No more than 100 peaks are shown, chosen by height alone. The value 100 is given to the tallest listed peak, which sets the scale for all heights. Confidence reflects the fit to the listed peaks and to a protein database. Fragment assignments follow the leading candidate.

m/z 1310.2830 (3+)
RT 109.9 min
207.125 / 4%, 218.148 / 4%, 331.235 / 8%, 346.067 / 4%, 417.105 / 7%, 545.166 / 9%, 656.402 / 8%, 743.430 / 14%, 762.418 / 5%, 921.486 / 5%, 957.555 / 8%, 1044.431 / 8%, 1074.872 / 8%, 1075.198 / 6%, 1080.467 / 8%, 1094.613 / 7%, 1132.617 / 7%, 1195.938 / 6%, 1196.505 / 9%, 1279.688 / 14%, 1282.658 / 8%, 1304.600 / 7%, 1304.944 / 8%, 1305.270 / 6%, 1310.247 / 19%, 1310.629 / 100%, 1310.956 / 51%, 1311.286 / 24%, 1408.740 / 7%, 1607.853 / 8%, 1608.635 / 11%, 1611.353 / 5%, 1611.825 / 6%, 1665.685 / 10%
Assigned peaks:
mz,ion
218.15,y2
331.24,y3
656.40,y6
743.43,y7
957.56,y9
1094.61,y10
1279.69,y12
1607.85,y15
921.49,y17(2+)
1132.62,y21(2+)
346.07,b3
417.11,b4
545.17,b6
1608.64,b15
1665.69,b16
1044.43,b20(2+)
1304.60,p-17(3+)
1304.94,p-17(3+) M+1
1305.27,p-17(3+) M+2
Candidates:
1. C(pyrocam)SDAAGYPHATHDLEGPPLDAYSIQGQHTISPLDLAK: weak, 40%
Neutral mass: 3927.827 Da

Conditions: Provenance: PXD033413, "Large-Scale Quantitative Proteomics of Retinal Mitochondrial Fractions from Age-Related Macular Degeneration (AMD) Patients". This sample is of Homo sapiens origin. The sample: material: retinal pigment epithelium, organelle-enriched fraction; clinical group: early AMD (Minnesota Grading System stage 2). The sample was digested using trypsin. The data come from Orbitrap Fusion Lumos.